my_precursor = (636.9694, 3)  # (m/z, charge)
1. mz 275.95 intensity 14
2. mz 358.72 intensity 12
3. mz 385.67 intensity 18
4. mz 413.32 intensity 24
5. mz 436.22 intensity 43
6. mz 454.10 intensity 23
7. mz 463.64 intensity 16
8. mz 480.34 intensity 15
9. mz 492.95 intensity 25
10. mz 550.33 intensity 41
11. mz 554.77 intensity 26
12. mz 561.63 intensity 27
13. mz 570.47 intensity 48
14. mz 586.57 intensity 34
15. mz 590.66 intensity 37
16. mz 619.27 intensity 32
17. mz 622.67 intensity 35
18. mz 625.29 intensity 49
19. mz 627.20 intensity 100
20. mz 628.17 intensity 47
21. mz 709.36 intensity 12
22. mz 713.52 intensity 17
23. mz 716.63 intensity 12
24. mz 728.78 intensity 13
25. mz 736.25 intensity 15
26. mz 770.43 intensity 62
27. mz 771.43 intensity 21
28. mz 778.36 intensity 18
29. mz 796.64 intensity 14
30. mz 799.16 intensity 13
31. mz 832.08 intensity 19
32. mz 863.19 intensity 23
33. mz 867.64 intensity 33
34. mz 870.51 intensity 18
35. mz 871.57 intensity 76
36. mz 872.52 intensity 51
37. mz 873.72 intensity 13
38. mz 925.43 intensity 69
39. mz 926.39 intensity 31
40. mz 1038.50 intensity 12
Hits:
1. R[+10.0083]PTDDGGSEITGYHVER[+10.0083]	confident, 99%
Modifications: a heavy SILAC label on R1 and a heavy SILAC label on R17 | Formula: C66[13C]12H121N17[15N]8O30 | Calculated monoisotopic mass: 1907.8877 Da | Cleavages seen: 8 of 16 | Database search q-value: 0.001 | Protein's organism: Mus musculus | Precursor neutral mass: 1907.886 Da
Peak labels: y4++ 275.95; y6++ 385.67; y3 413.32; y7++ 436.22; b9++ 463.64; b4 480.34; y8++ 492.95; y4 550.33; b11++ 570.47; b7 709.36; y5 713.52; y6 770.43; y6 M+1 771.43; b8-H2O 778.36; b16++ or y16-H2O++ 863.19; y7 871.57; y7 M+1 872.52; b9 925.43; b9 M+1 926.39; b10 1038.50

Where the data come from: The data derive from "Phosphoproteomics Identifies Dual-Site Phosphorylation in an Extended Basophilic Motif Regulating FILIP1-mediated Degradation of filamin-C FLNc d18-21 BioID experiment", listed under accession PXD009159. The sample material stems from Mus musculus. The sample: strain: C2; material: myotubes; treatment: electrical pulse stimulation 4 h; time: differentiation day 4; extract: streptavidin pull-down of biotinylated proteins; mixed conditions: BirA* control, BirA*-FLNc d18-21 with biotin, BirA*-FLNc d18-21 without biotin. The proteins were cleaved with trypsin. Measured on LTQ Orbitrap Elite. MS2 resolution: low (0.5 m/z tolerance).